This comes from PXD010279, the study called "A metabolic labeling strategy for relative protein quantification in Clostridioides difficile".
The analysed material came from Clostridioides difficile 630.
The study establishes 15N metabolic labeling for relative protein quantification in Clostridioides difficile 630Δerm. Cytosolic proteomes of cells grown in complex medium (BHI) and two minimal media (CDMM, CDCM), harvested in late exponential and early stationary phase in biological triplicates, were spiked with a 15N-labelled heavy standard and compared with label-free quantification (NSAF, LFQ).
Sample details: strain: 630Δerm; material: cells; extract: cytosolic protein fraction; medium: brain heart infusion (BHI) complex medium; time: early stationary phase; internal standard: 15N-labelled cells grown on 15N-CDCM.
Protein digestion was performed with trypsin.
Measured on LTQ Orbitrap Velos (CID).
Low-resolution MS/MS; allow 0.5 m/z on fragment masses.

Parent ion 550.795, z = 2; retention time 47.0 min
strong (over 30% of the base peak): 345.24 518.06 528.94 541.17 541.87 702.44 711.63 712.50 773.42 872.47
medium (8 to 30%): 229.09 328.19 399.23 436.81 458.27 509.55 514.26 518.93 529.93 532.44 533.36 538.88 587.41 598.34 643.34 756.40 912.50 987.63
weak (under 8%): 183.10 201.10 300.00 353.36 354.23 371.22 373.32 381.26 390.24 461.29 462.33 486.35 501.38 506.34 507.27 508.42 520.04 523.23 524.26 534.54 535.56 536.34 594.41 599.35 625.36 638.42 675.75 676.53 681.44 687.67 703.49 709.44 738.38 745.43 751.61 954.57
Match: LDVADELPTK (0.99)
Mods: none
Molecular formula: C48H81N11O18
Monoisotopic mass: 1099.5761 Da
Share of listed intensity explained: 51%
Bond coverage: 8 of 9
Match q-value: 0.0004
Protein's organism: Clostridioides difficile
Order taken from the database: P8-T9
Fragment ions:
201.10 → a2
229.09 → b2
328.19 → b3
345.24 → y3
371.22 → a4
381.26 → b4-18
399.23 → b4
436.81 → y8^2
458.27 → y4
514.26 → b5
541.87 → parent-18^2
587.41 → y5
625.36 → b6-18
643.34 → b6
702.44 → y6
703.49 → y6+i
738.38 → b7-18
756.40 → b7
773.42 → y7
872.47 → y8
954.57 → b9
987.63 → y9